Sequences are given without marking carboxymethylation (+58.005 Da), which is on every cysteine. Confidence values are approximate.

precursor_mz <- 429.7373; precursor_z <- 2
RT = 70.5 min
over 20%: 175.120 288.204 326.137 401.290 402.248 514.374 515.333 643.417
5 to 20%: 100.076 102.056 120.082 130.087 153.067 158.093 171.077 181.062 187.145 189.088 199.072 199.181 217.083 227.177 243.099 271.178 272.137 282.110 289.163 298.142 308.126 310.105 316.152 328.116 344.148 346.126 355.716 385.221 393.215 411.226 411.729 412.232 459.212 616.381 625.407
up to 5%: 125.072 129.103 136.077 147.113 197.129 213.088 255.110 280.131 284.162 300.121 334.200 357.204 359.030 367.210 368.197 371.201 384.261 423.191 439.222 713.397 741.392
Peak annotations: 175.12 [y(1)] | 289.16 [y(2)] | 402.25 [y(3)] | 515.33 [y(4)] | 616.38 [y(5)] | 243.10 [b(2)] | 344.15 [b(3)] | 158.09 [y(1)-NH3] | 272.14 [y(2)-NH3] | 385.22 [y(3)-NH3] | 713.40 [y(6)-H2O] | 357.20 [y(6)-H2O^2] | 326.14 [b(3)-H2O] | 439.22 [b(4)-H2O] | 100.08 [a(1)] | 316.15 [a(3)] | 189.09 [DT-CO internal] | 199.07 [DT-H2O internal] | 199.18 [IL-CO internal] | 217.08 [DT internal] | 227.18 [IL internal]
Peptide candidates:
1. [Formyl]-VDTILNR [0.90]
Formula: C36H63N11O13
Error: -0.7 ppm
Explained intensity: 46%
Bonds covered: 5 of 6
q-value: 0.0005
Precursor neutral mass: 857.460 Da

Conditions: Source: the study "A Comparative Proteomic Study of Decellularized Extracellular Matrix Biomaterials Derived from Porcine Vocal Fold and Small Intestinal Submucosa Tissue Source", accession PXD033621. Species of origin: Sus scrofa. The sample: material: vocal fold; treatment: decellularized. Proteins were proteolysed with trypsin. The experiment used Orbitrap Fusion as its mass spectrometer.